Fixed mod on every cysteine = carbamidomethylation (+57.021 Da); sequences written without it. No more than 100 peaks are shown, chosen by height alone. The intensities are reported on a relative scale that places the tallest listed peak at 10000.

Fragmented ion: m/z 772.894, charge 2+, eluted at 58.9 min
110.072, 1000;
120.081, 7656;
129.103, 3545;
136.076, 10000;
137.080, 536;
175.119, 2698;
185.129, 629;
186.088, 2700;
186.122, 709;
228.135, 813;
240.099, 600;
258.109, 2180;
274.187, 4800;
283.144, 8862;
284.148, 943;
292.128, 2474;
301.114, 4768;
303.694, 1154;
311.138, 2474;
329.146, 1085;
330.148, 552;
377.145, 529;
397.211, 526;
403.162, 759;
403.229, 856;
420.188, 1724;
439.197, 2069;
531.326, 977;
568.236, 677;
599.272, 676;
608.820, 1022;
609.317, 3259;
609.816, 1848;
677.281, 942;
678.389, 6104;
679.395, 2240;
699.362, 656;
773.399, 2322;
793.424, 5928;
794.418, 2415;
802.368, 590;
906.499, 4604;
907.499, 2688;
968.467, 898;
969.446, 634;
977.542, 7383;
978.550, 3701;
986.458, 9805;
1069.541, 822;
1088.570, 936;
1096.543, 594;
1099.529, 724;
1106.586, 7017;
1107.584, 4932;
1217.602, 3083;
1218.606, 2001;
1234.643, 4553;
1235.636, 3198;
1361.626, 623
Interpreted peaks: 120.081 imm. F, 136.076 imm. Y, 137.080 imm. Y isotope, 175.119 y1, 185.129 int AL, 240.099 int QE-H2O, 258.109 int QE, 274.187 y2, 283.144 a2, 284.148 a2 isotope, 292.128 int YQ, 311.138 b2, 329.146 int QEA, 330.148 int QEA isotope, 397.211 y6 2+, 403.229 y3, 439.197 b3, 531.326 y4, 568.236 b4, 608.820 y10-H2O 2+, 609.317 y10-NH3 2+, 609.816 y10-NH3 2+ isotope, 678.389 y5, 679.395 y5 isotope, 699.362 y11 2+, 793.424 y6, 906.499 y7, 907.499 y7 isotope, 977.542 y8, 978.550 y8 isotope, 1088.570 y9-H2O, 1106.586 y9, 1107.584 y9 isotope, 1217.602 y10-NH3, 1218.606 y10-NH3 isotope, 1234.643 y10, 1235.636 y10 isotope
Best candidate: FYQEALDFKEVR 99%
Modified residues: none | Theoretical neutral mass: 1543.7671 Da | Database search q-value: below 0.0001 | Precursor neutral mass: 1543.773 Da | Residues the ladder does not order: none

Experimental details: Species of origin: Streptococcus mutans serotype C. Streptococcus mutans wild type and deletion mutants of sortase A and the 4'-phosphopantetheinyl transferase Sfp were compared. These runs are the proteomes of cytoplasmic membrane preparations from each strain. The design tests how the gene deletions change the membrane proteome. Digestion enzyme: trypsin. MS instrument: Q Exactive HF.